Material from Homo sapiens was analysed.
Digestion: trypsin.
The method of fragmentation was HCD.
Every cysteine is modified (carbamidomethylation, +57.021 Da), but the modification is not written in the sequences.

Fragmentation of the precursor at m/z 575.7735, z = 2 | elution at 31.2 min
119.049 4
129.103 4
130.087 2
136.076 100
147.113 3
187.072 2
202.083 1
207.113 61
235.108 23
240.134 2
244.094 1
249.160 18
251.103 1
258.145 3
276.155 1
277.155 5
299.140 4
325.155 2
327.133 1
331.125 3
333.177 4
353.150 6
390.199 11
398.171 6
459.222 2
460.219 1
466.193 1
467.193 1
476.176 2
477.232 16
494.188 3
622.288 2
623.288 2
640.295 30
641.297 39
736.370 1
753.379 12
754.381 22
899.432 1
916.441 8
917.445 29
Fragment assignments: 147.113 -> y1 +K; 276.155 -> y2 +E; 333.177 -> y3 +G; 390.199 -> y4 +G; 477.232 -> y5 +S; 640.295 -> y6 +Y; 753.379 -> y7 +I; 916.441 -> y8 +Y; 235.108 -> b2 +AY; 398.171 -> b3 +Y; 129.103 -> y1-H2O; 130.087 -> y1-NH3; 258.145 -> y2-H2O; 459.222 -> y5-H2O; 622.288 -> y6-H2O; 207.113 -> a2; 187.072 -> int GE; 202.083 -> int SGG; 244.094 -> int GGE; 249.160 -> int YI-CO; 251.103 -> int YS; 277.155 -> int YI; 299.140 -> int YY-CO; 327.133 -> int YY; 331.125 -> int SGGE; 136.076 -> immonium Y
Interpretation: AYYIYSGGEK
P(correct): 99%
PTMs: none
Molecular formula: C54H75N11O17
Theoretical neutral mass: 1149.5342 Da
Precursor mass error: -1.6 ppm
Matched intensity: 74%
Backbone bonds with an ion: 8 of 9
Protein: Suppressor of cytokine signaling 3 (SOCS3, O14543)
Organism: Homo sapiens
Observed mass: 1149.532 Da
Residues whose order the peaks leave open: A1-Y2